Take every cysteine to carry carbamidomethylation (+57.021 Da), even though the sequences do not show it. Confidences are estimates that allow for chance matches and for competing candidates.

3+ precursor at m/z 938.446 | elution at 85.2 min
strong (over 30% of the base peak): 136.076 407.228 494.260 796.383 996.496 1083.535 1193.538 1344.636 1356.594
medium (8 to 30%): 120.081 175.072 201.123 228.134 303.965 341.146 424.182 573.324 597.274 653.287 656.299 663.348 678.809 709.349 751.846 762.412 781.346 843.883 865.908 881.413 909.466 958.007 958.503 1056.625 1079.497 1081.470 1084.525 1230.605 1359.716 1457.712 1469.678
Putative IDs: {"DLPHSLVDSDNYLNFSSLSSGASPYK": "99%"}
PTMs: none
Molecular formula: C124H185N31O44
Calculated monoisotopic mass: 2812.3192 Da
Bond coverage: 14 of 25
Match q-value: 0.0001
Taxon: Mus musculus
Measured neutral mass: 2812.316 Da
Annotated peaks:
| m/z | ion |
|---|---|
| 120.081 | F immonium |
| 136.076 | Y immonium |
| 175.072 | int SS |
| 201.123 | a2 |
| 228.134 | int LN |
| 407.228 | y3 |
| 494.260 | y4 |
| 597.274 | b11++ |
| 663.348 | b6 |
| 678.809 | b12++ |
| 709.349 | y7 |
| 762.412 | b7 |
| 796.383 | y8 |
| 865.908 | b15++ |
| 909.466 | y9 |
| 996.496 | y10 |
| 1079.497 | b10 |
| 1083.535 | y11 |
| 1193.538 | b11 |
| 1230.605 | y12 |
| 1344.636 | y13 |
| 1356.594 | b12 |
| 1457.712 | y14 |
| 1469.678 | b13 |

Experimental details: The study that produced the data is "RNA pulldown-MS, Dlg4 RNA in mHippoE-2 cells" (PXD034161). Sample species: Mus musculus. The study seeks RNA-binding proteins that prefer m6A-modified RNA, using a biotinylated RNA bait from a known m6A site in the Dlg4 (PSD-95) mRNA 3'-UTR. Lysates of a mouse hippocampal cell line were pulled down with m6A-RNA, unmodified A-RNA or no RNA, and the eluates were compared by proteomics. Experimental condition: strain: mHippoE-2; material: hippocampal cell line lysate; extract: RNA pulldown, streptavidin-agarose, biotin elution. The peptides result from digestion with trypsin. Acquisition instrument: Q Exactive HF.